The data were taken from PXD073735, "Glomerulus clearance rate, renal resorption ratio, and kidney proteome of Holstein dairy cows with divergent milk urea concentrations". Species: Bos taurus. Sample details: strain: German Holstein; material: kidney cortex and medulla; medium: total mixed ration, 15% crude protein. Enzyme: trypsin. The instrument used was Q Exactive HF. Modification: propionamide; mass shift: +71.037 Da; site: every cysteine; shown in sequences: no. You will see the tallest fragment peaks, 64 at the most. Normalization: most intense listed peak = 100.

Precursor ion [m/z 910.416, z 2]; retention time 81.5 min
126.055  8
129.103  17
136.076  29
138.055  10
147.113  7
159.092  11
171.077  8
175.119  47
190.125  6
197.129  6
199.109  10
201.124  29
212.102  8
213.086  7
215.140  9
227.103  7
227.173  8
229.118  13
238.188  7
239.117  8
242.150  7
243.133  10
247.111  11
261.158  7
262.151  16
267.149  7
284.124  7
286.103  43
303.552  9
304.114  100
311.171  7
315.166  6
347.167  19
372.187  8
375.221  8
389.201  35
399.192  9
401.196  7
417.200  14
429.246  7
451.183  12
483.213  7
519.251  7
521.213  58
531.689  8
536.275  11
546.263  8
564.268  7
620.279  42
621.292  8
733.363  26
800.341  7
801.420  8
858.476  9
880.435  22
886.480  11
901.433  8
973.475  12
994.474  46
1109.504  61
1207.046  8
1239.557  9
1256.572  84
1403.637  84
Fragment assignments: 171.077 b_2-H2O | 175.119 y_1 | 201.124 internal-DI-CO | 229.118 internal-DI | 261.158 internal-IF | 286.103 b_3-H2O | 304.114 b_3 | 347.167 y_3 | 389.201 a_4 | 399.192 b_4-H2O | 417.200 b_4 | 521.213 y_4 | 564.268 b_5 | 620.279 y_5 | 733.363 y_6 | 880.435 y_7 | 994.474 y_8 | 1109.504 y_9 | 1256.572 y_10 | 1403.637 y_11
Putative IDs:
1. TSDIFFDNFIVCGDR (confidence 0.99)
PTMs: only the fixed ones
Calculated monoisotopic mass: 1818.8247 Da
Explained intensity: 65%
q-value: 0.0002
Organism: Bos taurus
Residues whose order the peaks leave open: T1-D3, G13-D14